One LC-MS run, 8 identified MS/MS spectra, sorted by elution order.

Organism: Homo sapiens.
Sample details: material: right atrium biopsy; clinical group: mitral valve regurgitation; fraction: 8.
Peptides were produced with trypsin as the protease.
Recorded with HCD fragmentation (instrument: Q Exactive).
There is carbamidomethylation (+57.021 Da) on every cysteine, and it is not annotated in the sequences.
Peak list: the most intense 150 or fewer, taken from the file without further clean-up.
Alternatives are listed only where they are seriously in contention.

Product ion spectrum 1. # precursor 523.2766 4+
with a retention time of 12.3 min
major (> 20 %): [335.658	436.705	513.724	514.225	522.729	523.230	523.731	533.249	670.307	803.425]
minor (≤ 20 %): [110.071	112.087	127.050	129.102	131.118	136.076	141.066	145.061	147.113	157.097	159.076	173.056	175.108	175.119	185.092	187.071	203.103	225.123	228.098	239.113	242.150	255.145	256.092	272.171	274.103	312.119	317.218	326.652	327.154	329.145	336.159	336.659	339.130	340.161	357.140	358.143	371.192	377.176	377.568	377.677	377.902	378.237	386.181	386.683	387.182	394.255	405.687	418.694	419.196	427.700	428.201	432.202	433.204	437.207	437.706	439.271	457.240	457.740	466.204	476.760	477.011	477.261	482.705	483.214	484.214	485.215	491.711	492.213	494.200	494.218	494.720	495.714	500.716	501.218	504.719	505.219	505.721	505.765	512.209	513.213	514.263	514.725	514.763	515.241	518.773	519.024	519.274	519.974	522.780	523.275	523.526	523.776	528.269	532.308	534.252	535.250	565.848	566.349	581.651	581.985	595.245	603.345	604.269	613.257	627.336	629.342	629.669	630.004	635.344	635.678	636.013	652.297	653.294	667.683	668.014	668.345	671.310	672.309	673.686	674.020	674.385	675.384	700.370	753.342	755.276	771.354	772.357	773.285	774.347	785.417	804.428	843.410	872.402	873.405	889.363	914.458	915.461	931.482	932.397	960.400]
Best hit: ADGSSDAAREPRPAPAPIRR, probability 0.90
Protein match: Troponin I, cardiac muscle (TNNI3, P19429)
Peak assignments: {"175.12": "y1+", "439.27": "y8++", "565.85": "y10++", "377.57": "y10+++", "519.97": "y14+++", "635.34": "y18+++", "476.76": "y18++++", "673.69": "y19+++", "187.07": "b2+", "960.40": "b10+", "159.08": "a2+", "518.77": "precursor-H2O++++", "519.02": "precursor-NH3++++", "523.28": "precursor++++", "112.09": "immonium R-NH3", "377.90": "y10+++ iso1", "378.24": "y10+++ iso2", "477.01": "y18++++ iso1", "477.26": "y18++++ iso2", "519.27": "precursor-NH3++++ iso1", "523.53": "precursor++++ iso1", "523.78": "precursor++++ iso2", "566.35": "y10++ iso1", "635.68": "y18+++ iso1", "636.01": "y18+++ iso2", "674.02": "y19+++ iso1"}
Probably mixed in: IQEAASQGLK (2+), giving y1+ 147.11, b2+ 242.15, y3+ 317.22, b3+ 371.19, y5+ 532.31, y6+ 603.35, y7+ 674.39, y8+ 803.43, y9+ 931.48

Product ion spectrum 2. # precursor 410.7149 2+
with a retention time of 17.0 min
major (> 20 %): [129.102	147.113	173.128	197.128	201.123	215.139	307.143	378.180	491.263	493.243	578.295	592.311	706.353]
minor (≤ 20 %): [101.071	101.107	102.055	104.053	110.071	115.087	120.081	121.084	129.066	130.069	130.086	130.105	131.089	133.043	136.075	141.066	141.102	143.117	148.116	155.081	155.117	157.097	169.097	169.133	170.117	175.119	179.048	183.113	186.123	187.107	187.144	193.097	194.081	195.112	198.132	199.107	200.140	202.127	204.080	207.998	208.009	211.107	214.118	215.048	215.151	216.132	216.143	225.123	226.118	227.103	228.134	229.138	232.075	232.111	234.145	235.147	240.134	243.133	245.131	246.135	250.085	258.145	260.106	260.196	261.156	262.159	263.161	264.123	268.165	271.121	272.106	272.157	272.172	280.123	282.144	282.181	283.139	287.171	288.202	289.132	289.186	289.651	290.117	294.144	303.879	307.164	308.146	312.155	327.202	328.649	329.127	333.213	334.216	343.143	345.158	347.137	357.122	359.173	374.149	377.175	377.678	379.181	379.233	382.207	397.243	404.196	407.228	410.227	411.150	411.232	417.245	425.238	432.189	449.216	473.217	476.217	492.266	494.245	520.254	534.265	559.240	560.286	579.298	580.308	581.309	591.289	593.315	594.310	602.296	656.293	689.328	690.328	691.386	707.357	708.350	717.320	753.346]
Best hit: EISLACK, probability 0.99
Protein match: Isoform 4 of Microtubule-associated protein 4 (MAP4, P27816-4)
Peak assignments: {"147.11": "y1+", "307.14": "y2+", "378.18": "y3+", "491.26": "y4+", "246.14": "y4++", "578.30": "y5+", "289.65": "y5++", "243.13": "b2+", "129.10": "y1-H2O+", "130.09": "y1-NH3+", "289.13": "y2-H2O+", "290.12": "y2-NH3+", "560.29": "y5-H2O+", "225.12": "b2-H2O+", "312.16": "b3-H2O+", "425.24": "b4-H2O+", "102.06": "a1+", "215.14": "a2+", "173.13": "IS-CO internal", "183.11": "IS-H2O internal", "201.12": "IS internal", "204.08": "AC-CO internal", "232.08": "AC internal", "345.16": "LAC internal", "432.19": "SLAC internal", "101.11": "immonium K", "133.04": "immonium C(cam)", "130.11": "y1-H2O+ iso1", "131.09": "y1-NH3+ iso1", "148.12": "y1+ iso1", "202.13": "IS internal iso1", "216.14": "a2+ iso1", "308.15": "y2+ iso1", "379.18": "y3+ iso1", "492.27": "y4+ iso1", "579.30": "y5+ iso1"}
Probably mixed in: LNVCVSK (2+), giving b2+ 228.13, y2+ 234.15, b3+ 327.20, y3+ 333.21, y4+ 493.24, y5+ 592.31, y6+ 706.35

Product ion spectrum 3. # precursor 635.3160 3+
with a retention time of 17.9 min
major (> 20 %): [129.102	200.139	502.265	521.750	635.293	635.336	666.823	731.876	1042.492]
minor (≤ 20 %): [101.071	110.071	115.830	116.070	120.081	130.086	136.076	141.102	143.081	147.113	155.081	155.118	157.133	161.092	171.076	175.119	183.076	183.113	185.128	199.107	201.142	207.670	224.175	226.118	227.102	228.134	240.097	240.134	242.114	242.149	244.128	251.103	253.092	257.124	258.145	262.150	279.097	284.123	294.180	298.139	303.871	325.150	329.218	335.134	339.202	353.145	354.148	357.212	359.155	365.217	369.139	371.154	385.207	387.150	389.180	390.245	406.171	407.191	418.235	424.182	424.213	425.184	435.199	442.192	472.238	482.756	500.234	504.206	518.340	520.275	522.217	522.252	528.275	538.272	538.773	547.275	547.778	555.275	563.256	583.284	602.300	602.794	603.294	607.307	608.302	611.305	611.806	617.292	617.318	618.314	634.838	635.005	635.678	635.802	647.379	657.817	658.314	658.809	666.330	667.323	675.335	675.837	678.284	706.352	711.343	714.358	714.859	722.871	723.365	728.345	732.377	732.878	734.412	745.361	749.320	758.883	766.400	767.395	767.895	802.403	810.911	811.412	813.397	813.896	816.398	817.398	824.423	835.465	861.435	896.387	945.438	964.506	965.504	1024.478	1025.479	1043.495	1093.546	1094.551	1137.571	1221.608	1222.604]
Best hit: [Gln->pyro-Glu]-QATSALQQEETSEKKSR, probability 0.99
Protein match: Myomesin-1 (MYOM1, P52179)
Peak assignments: {"175.12": "y1+", "262.15": "y2+", "390.25": "y3+", "518.34": "y4+", "647.38": "y5+", "734.41": "y6+", "835.47": "y7+", "418.24": "y7++", "964.51": "y8+", "482.76": "y8++", "1093.55": "y9+", "547.28": "y9++", "1221.61": "y10+", "611.31": "y10++", "675.34": "y11++", "731.88": "y12++", "767.40": "y13++", "810.91": "y14++", "861.44": "y15++", "183.08": "b2+", "284.12": "b3+", "371.15": "b4+", "442.19": "b5+", "555.28": "b6+", "538.27": "y9-H2O++", "602.30": "y10-H2O++", "602.79": "y10-NH3++", "666.33": "y11-H2O++", "666.82": "y11-NH3++", "722.87": "y12-H2O++", "723.37": "y12-NH3++", "758.88": "y13-NH3++", "802.40": "y14-NH3++", "353.15": "b4-H2O+", "424.18": "b5-H2O+", "155.08": "a2+", "369.14": "QEE-H2O internal", "387.15": "QEE internal", "101.07": "immonium Q", "354.15": "b4-H2O+ iso1", "425.18": "b5-H2O+ iso1", "538.77": "y9-H2O++ iso1", "547.78": "y9++ iso1", "603.29": "y10-NH3++ iso1", "611.81": "y10++ iso1", "667.32": "y11-NH3++ iso1", "675.84": "y11++ iso1", "732.38": "y12++ iso1", "732.88": "y12++ iso2", "767.90": "y13++ iso1", "811.41": "y14++ iso1", "965.50": "y8+ iso1", "1094.55": "y9+ iso1", "1222.60": "y10+ iso1"}

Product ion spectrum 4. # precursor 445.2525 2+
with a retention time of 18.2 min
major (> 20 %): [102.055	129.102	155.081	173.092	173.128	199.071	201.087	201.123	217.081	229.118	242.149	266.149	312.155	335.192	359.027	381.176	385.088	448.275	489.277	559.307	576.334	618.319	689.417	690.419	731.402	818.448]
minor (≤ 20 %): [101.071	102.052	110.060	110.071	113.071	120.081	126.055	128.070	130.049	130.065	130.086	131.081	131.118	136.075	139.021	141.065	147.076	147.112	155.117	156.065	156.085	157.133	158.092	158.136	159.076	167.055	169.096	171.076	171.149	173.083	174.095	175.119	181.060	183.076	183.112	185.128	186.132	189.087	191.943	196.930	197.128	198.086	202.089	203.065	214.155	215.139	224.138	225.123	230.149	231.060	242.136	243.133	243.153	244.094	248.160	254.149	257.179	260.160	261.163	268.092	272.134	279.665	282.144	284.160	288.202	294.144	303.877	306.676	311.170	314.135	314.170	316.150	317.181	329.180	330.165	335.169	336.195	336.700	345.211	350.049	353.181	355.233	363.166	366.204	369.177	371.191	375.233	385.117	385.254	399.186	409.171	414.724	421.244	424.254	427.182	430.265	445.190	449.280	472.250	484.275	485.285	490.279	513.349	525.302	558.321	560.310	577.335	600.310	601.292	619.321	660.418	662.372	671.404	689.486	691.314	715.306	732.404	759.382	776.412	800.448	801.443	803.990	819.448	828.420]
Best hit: AELQISTK, probability 0.99
Protein match: Palmdelphin (PALMD, Q9NP74)
Peak assignments: {"147.11": "y1+", "248.16": "y2+", "335.19": "y3+", "448.28": "y4+", "576.33": "y5+", "689.42": "y6+", "345.21": "y6++", "201.09": "b2+", "314.17": "b3+", "129.10": "y1-H2O+", "130.09": "y1-NH3+", "230.15": "y2-H2O+", "317.18": "y3-H2O+", "430.27": "y4-H2O+", "558.32": "y5-H2O+", "559.31": "y5-NH3+", "279.67": "y5-H2O++", "671.40": "y6-H2O+", "800.45": "y7-H2O+", "183.08": "b2-H2O+", "173.09": "a2+", "311.17": "QIS-H2O internal", "329.18": "QIS internal", "353.18": "ELQ-H2O internal", "355.23": "LQI internal", "371.19": "ELQ internal", "484.28": "ELQI internal", "101.07": "immonium Q", "102.06": "immonium E", "174.10": "a2+ iso1", "202.09": "b2+ iso1", "336.20": "y3+ iso1", "449.28": "y4+ iso1", "560.31": "y5-NH3+ iso1", "577.34": "y5+ iso1", "690.42": "y6+ iso1"}

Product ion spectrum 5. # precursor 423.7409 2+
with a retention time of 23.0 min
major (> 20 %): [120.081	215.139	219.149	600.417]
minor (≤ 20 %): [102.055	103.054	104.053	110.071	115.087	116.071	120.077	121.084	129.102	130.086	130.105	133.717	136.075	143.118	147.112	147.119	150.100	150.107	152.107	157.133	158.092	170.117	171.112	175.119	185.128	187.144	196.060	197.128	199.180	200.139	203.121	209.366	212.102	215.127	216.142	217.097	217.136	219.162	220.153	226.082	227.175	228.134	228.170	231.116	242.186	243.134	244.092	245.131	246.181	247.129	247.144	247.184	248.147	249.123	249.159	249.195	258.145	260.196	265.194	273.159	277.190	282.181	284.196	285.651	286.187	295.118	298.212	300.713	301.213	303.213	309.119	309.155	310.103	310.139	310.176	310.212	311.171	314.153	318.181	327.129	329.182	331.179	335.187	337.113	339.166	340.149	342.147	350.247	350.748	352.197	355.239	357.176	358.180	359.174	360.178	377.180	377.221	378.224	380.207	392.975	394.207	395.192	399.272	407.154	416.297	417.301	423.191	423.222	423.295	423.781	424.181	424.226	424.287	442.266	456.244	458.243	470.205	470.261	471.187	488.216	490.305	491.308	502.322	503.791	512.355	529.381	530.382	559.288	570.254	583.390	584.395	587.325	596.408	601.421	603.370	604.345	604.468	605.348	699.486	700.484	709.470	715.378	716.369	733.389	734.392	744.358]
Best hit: LENIMVK, probability 0.99
Protein match: Serine/threonine-protein kinase 33 (STK33, Q9BYT3)
Peak assignments: {"147.11": "y1+", "246.18": "y2+", "377.22": "y3+", "490.31": "y4+", "604.35": "y5+", "733.39": "y6+", "243.13": "b2+", "357.18": "b3+", "470.26": "b4+", "129.10": "y1-H2O+", "130.09": "y1-NH3+", "228.17": "y2-H2O+", "587.33": "y5-NH3+", "715.38": "y6-H2O+", "716.37": "y6-NH3+", "339.17": "b3-H2O+", "340.15": "b3-NH3+", "215.14": "a2+", "329.18": "a3+", "442.27": "a4+", "359.17": "NIM internal", "458.24": "NIMV internal", "488.22": "ENIM internal", "102.06": "immonium E", "104.05": "immonium M", "130.11": "y1-H2O+ iso1", "216.14": "a2+ iso1", "247.18": "y2+ iso1", "358.18": "b3+ iso1", "360.18": "NIM internal iso1", "378.22": "y3+ iso1", "491.31": "y4+ iso1", "605.35": "y5+ iso1", "734.39": "y6+ iso1"}

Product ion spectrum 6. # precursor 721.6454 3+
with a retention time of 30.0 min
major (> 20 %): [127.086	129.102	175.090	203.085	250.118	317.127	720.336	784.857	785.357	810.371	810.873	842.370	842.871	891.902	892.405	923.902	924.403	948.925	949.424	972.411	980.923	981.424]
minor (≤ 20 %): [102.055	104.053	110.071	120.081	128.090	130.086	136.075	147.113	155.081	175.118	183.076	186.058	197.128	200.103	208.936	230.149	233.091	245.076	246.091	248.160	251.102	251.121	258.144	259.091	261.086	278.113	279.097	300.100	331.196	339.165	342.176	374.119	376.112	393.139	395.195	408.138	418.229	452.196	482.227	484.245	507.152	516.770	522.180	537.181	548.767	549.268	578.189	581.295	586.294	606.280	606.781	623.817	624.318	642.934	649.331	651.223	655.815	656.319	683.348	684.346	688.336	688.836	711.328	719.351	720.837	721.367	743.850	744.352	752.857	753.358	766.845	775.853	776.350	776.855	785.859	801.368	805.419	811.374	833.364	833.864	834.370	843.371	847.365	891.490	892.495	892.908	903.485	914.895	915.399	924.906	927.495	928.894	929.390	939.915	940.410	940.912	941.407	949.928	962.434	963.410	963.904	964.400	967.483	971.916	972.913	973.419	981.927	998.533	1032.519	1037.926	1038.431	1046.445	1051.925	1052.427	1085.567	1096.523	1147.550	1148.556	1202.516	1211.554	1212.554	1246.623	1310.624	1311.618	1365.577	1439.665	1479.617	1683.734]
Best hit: AMNYDEEVDETREVSM[Oxidation]TK, probability 0.99
Protein match: Titin (TTN, Q8WZ42)
Peak assignments: {"147.11": "y1+", "248.16": "y2+", "395.20": "y3+", "482.23": "y4+", "581.30": "y5+", "967.48": "y8+", "484.25": "y8++", "1096.52": "y9+", "548.77": "y9++", "1211.55": "y10+", "606.28": "y10++", "1310.62": "y11+", "655.82": "y11++", "1439.67": "y12+", "784.86": "y13++", "1683.73": "y14+", "842.37": "y14++", "923.90": "y15++", "980.92": "y16++", "1046.45": "y17++", "203.09": "b2+", "317.13": "b3+", "129.10": "y1-H2O+", "130.09": "y1-NH3+", "230.15": "y2-H2O+", "331.20": "y3-CH4SO+", "418.23": "y4-CH4SO+", "903.49": "y8-CH4SO+", "516.77": "y9-CH4SO++", "1147.55": "y10-CH4SO+", "1246.62": "y11-CH4SO+", "623.82": "y11-CH4SO++", "711.33": "y12-H2O++", "752.86": "y13-CH4SO++", "775.85": "y13-H2O++", "810.37": "y14-CH4SO++", "833.36": "y14-H2O++", "891.90": "y15-CH4SO++", "914.90": "y15-H2O++", "948.93": "y16-CH4SO++", "971.92": "y16-H2O++", "972.41": "y16-NH3++", "1037.93": "y17-NH3++", "300.10": "b3-NH3+", "578.19": "b5-NH3+", "175.09": "a2+", "245.08": "DE internal", "246.09": "MN internal", "250.12": "NY-CO internal", "251.10": "YD-CO internal", "259.09": "EE internal", "278.11": "NY internal", "279.10": "YD internal", "374.12": "DEE internal", "393.14": "NYD internal", "408.14": "YDE internal", "522.18": "NYDE internal", "537.18": "YDEE internal", "102.06": "immonium E", "104.05": "immonium M", "136.08": "immonium Y", "251.12": "NY-CO internal iso1", "549.27": "y9++ iso1", "606.78": "y10++ iso1", "624.32": "y11-CH4SO++ iso1", "656.32": "y11++ iso1", "753.36": "y13-CH4SO++ iso1", "776.35": "y13-H2O++ iso1", "776.86": "y13-H2O++ iso2", "785.36": "y13++ iso1", "785.86": "y13++ iso2", "810.87": "y14-CH4SO++ iso1", "811.37": "y14-CH4SO++ iso2", "833.86": "y14-H2O++ iso1", "834.37": "y14-H2O++ iso2", "842.87": "y14++ iso1", "843.37": "y14++ iso2", "892.41": "y15-CH4SO++ iso1", "892.91": "y15-CH4SO++ iso2", "915.40": "y15-H2O++ iso1", "924.40": "y15++ iso1", "924.91": "y15++ iso2", "949.42": "y16-CH4SO++ iso1", "949.93": "y16-CH4SO++ iso2", "972.91": "y16-NH3++ iso1", "973.42": "y16-NH3++ iso2", "981.42": "y16++ iso1", "981.93": "y16++ iso2", "1038.43": "y17-NH3++ iso1", "1148.56": "y10-CH4SO+ iso1", "1212.55": "y10+ iso1", "1311.62": "y11+ iso1"}

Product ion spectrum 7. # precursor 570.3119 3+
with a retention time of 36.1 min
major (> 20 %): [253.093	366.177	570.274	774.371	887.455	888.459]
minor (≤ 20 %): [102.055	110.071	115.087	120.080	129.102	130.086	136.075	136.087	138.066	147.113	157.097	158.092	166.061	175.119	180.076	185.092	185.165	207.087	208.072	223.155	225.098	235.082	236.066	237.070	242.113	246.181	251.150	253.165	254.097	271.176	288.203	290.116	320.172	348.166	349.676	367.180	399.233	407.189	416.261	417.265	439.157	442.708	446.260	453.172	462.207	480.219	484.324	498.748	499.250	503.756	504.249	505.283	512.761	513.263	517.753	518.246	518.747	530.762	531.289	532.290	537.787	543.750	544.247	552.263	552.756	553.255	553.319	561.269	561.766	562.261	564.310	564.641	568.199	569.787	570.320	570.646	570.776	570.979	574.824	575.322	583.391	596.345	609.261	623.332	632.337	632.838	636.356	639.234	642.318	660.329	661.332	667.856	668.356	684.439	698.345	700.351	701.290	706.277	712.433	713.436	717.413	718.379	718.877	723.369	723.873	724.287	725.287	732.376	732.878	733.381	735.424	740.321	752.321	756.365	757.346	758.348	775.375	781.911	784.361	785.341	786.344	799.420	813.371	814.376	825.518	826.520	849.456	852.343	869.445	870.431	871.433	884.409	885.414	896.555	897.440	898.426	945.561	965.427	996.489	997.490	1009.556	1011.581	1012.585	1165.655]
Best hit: IRLTVELADHDAEVK, probability 0.99
Protein match: Myosin-binding protein C, cardiac-type (MYBPC3, Q14896)
Peak assignments: {"147.11": "y1+", "246.18": "y2+", "446.26": "y4+", "698.35": "y6+", "349.68": "y6++", "813.37": "y7+", "407.19": "y7++", "884.41": "y8+", "442.71": "y8++", "997.49": "y9+", "499.25": "y9++", "484.32": "b4+", "583.39": "b5+", "712.43": "b6+", "825.52": "b7+", "896.56": "b8+", "1011.58": "b9+", "574.82": "b10++", "632.34": "b11++", "667.86": "b12++", "732.38": "b13++", "781.91": "b14++", "129.10": "y1-H2O+", "130.09": "y1-NH3+", "253.17": "b2-NH3+", "623.33": "b11-H2O++", "723.37": "b13-H2O++", "684.44": "a6+", "564.31": "precursor-H2O+++", "564.64": "precursor-NH3+++", "102.06": "immonium E", "110.07": "immonium H", "575.32": "b10++ iso1", "632.84": "b11++ iso1", "668.36": "b12++ iso1", "713.44": "b6+ iso1", "723.87": "b13-H2O++ iso1", "732.88": "b13++ iso1", "733.38": "b13++ iso2", "814.38": "y7+ iso1", "826.52": "b7+ iso1", "885.41": "y8+ iso1", "1012.59": "b9+ iso1"}
Probably mixed in: SPGVMDNPLVM[Oxidation]HQLR (3+), giving y1+ 175.12, b2+ 185.09, b3+ 242.11, y2+ 288.20, y3+ 416.26, y4+ 553.32, y5+ 700.35, b7+ 701.29, y6+ 799.42, y8+ 1009.56

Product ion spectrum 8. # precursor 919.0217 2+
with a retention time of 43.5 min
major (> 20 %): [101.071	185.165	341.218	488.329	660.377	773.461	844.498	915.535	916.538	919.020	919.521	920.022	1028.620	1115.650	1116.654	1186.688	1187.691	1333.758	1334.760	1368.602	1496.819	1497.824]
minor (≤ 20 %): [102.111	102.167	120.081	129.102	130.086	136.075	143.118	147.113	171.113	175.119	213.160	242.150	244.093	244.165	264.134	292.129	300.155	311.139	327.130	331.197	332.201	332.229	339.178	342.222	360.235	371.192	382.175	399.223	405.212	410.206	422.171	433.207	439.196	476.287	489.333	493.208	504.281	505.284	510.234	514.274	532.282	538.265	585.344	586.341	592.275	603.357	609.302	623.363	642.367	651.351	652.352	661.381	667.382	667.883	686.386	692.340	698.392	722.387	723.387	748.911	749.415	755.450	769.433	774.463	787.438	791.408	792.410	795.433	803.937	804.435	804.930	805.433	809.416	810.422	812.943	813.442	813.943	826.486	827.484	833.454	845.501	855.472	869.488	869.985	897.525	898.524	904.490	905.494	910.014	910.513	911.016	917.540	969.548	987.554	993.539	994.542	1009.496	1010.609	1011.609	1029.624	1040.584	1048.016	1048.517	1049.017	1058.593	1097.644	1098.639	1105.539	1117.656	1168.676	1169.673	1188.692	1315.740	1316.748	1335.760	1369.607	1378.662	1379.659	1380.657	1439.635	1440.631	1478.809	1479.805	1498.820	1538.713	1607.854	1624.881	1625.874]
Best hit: VIQYFASIAAIGDRGKK, probability 0.99
Protein match: Myosin-6 (MYH6, P13533)
Peak assignments: {"147.11": "y1+", "332.23": "y3+", "488.33": "y4+", "603.36": "y5+", "660.38": "y6+", "773.46": "y7+", "844.50": "y8+", "915.54": "y9+", "1028.62": "y10+", "1115.65": "y11+", "1186.69": "y12+", "1333.76": "y13+", "667.38": "y13++", "1496.82": "y14+", "748.91": "y14++", "1624.88": "y15+", "812.94": "y15++", "869.49": "y16++", "213.16": "b2+", "341.22": "b3+", "504.28": "b4+", "651.35": "b5+", "722.39": "b6+", "809.42": "b7+", "993.54": "b9+", "129.10": "y1-H2O+", "130.09": "y1-NH3+", "585.34": "y5-H2O+", "642.37": "y6-H2O+", "755.45": "y7-H2O+", "826.49": "y8-H2O+", "897.53": "y9-H2O+", "1010.61": "y10-H2O+", "1097.64": "y11-H2O+", "1168.68": "y12-H2O+", "1315.74": "y13-H2O+", "1478.81": "y14-H2O+", "1607.85": "y15-NH3+", "803.94": "y15-H2O++", "804.44": "y15-NH3++", "791.41": "b7-H2O+", "904.49": "b8-H2O+", "185.17": "a2+", "476.29": "a4+", "910.01": "precursor-H2O++", "910.51": "precursor-NH3++", "919.02": "precursor++", "143.12": "IG-CO internal", "171.11": "IG internal", "242.15": "IQ internal", "264.13": "QY-CO internal", "292.13": "QY internal", "311.14": "YF internal", "342.22": "RGK internal", "382.18": "YFA internal", "405.21": "IQY internal", "439.20": "QYF internal", "510.23": "QYFA internal", "101.07": "immonium Q", "120.08": "immonium F", "136.08": "immonium Y", "489.33": "y4+ iso1", "505.28": "b4+ iso1", "652.35": "b5+ iso1", "661.38": "y6+ iso1", "667.88": "y13++ iso1", "723.39": "b6+ iso1", "749.42": "y14++ iso1", "774.46": "y7+ iso1", "792.41": "b7-H2O+ iso1", "804.93": "y15-NH3++ iso1", "805.43": "y15-NH3++ iso2", "810.42": "b7+ iso1", "813.44": "y15++ iso1", "813.94": "y15++ iso2", "827.48": "y8-H2O+ iso1", "845.50": "y8+ iso1", "869.99": "y16++ iso1", "898.52": "y9-H2O+ iso1", "905.49": "b8-H2O+ iso1", "911.02": "precursor-NH3++ iso1", "916.54": "y9+ iso1", "917.54": "y9+ iso2", "919.52": "precursor++ iso1", "920.02": "precursor++ iso2", "994.54": "b9+ iso1", "1011.61": "y10-H2O+ iso1", "1029.62": "y10+ iso1", "1098.64": "y11-H2O+ iso1", "1116.65": "y11+ iso1", "1117.66": "y11+ iso2", "1169.67": "y12-H2O+ iso1", "1187.69": "y12+ iso1", "1188.69": "y12+ iso2", "1316.75": "y13-H2O+ iso1", "1334.76": "y13+ iso1", "1335.76": "y13+ iso2", "1479.81": "y14-H2O+ iso1", "1497.82": "y14+ iso1", "1498.82": "y14+ iso2", "1625.87": "y15+ iso1"}